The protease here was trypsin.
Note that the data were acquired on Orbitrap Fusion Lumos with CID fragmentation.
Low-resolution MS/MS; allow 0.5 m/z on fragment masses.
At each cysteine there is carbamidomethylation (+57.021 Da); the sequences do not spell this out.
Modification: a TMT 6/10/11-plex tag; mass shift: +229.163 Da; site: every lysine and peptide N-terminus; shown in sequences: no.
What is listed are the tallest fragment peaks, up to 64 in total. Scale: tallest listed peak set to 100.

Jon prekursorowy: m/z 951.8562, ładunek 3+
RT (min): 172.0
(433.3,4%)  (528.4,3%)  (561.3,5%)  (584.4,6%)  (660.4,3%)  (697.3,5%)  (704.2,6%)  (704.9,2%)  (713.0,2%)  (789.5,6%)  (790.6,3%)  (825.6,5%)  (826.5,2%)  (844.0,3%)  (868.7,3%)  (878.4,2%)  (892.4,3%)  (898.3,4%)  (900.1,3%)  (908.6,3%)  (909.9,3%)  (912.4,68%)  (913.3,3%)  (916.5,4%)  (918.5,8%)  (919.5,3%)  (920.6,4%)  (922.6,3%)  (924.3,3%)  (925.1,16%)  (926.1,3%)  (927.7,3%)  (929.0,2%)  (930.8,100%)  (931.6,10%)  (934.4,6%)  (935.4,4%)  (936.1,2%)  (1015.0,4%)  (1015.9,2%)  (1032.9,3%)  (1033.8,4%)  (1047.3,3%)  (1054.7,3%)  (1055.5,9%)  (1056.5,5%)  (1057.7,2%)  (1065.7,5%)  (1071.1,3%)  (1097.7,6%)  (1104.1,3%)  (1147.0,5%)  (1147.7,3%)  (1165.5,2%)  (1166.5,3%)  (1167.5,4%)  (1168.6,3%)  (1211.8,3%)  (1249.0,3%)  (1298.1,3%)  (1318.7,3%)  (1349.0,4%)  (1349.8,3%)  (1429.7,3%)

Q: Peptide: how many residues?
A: Residues: 20.

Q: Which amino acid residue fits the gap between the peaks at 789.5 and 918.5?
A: They sit 129.0 apart, and that matches glutamate (E) (residue mass 129.0).

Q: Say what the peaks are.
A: y2 +GK 433.3, y3 +Q 561.3, y4 +V 660.4, y5 +E 789.5, y6 +E 918.5, y7 +H 1055.5, y10++ +QLQ 713.0, y12++ +M(ox)D 844.0, y15++ +TQL 1015.0, b3 +QLL 584.4, b5 +LQ 825.6, b7 +TQ 1054.7, b10 +LM(ox)D 1429.7, b16++ 1097.7, b17++ +V 1147.0, b6-H2O 908.6, y5 13C 790.6, b5 13C 826.5, y6 13C 919.5, y7 13C 1056.5

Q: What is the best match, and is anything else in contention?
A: QLLLQTQLM(ox)DQLQHEEVQGK [0.99]

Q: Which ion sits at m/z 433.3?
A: The ion observed at m/z 433.3 is y2. It represents the last 2 residues (GK), charge 1+.